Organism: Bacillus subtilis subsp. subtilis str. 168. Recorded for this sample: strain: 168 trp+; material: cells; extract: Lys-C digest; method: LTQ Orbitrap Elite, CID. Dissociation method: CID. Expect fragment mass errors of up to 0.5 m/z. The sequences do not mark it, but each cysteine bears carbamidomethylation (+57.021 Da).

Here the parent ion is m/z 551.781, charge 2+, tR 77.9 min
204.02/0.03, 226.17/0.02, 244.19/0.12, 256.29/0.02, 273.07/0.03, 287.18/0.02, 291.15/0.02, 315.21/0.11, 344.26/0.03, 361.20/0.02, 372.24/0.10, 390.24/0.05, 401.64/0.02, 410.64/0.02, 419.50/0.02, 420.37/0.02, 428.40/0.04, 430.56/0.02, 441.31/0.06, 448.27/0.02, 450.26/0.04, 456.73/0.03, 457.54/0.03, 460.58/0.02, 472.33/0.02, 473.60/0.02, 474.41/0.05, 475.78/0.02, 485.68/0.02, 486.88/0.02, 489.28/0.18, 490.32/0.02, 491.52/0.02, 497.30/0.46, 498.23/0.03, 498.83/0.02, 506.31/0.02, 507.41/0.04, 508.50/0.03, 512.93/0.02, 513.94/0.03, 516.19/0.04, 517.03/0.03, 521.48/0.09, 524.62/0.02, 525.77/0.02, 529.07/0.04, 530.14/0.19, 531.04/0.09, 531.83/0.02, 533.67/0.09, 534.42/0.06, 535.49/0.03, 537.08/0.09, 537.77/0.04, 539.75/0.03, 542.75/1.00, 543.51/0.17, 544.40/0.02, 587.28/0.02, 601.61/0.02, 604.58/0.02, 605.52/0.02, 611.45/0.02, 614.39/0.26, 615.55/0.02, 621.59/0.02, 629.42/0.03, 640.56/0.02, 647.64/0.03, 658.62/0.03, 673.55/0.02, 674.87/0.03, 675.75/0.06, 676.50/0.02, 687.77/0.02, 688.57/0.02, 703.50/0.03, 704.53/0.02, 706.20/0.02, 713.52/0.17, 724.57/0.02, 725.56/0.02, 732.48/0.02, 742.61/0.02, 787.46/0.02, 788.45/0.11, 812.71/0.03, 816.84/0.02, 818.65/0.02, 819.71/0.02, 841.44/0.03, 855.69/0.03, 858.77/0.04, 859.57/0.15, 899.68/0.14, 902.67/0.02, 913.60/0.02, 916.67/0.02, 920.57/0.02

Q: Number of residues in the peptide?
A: Residues: 10.

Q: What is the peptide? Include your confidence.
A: [Carbamyl]-CSVVGEIAPK [good, 90%]

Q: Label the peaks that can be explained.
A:
244.19	y2
273.07	b2-H2O
315.21	y3
372.24	b3-H2O
390.24	b3
428.40	y4
489.28	b4
490.32	b4 M+1
542.75	precursor-H2O²⁺
614.39	y6
615.55	y6 M+1
713.52	y7
788.45	b7
841.44	b8-H2O
859.57	b8
899.68	y9